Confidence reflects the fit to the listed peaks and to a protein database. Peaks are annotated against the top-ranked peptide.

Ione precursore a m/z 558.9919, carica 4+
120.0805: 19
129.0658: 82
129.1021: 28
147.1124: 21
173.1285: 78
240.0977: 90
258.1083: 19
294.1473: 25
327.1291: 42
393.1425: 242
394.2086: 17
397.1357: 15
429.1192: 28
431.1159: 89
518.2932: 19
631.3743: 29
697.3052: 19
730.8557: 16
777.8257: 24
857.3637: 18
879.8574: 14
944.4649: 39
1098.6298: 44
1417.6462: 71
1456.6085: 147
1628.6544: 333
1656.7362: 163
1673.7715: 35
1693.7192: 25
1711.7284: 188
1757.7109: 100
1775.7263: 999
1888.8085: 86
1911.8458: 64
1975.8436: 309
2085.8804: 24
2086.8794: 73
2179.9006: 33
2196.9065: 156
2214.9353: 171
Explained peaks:
147.11	y1 +K
294.15	y2 +M(ox)
1456.61	y11
1628.65	y13 +GD
1775.73	y14 +F
1888.81	y15 +I
1975.84	y16 +S
258.11	b2 +EQ
129.10	y1-H2O
1711.73	y14-CH4SO
1757.71	y14-H2O
879.86	y14-NH3++
1911.85	y16-CH4SO
2085.88	y17-H2O
240.10	b2-H2O
327.13	b3-H2O
777.83	b13-H2O++
120.08	imm(F)
Leading candidate: EQSIFGDHRDEEEETHM(ox)K
Confidence in the match: 90%
Close rivals: none in contention
Mods: oxidation on M17 | Molecular formula: C91H137N27O37S | Monoisotopic mass: 2231.9389 Da | Explained intensity: 63% | Bonds covered: 7 of 17 | Source protein: Drebrin (DBN1, Q16643) | Residues: 253-270 | Protein's organism: Homo sapiens | Observed mass: 2231.938 Da | Residues the ladder does not order: E1-Q2, G6-D7, H8-H16

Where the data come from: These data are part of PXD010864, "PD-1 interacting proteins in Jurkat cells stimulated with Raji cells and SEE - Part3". The sample under study is from Homo sapiens. The sample: strain: Jurkat T cells with Raji B cells; material: cell lysate; extract: Strep-Tactin affinity purification of PD-1 complexes. Protein cleavage by trypsin. Tandem mass spectra were obtained on Orbitrap Fusion Lumos. The software merged each recognised isotope cluster into one peak at charge 1.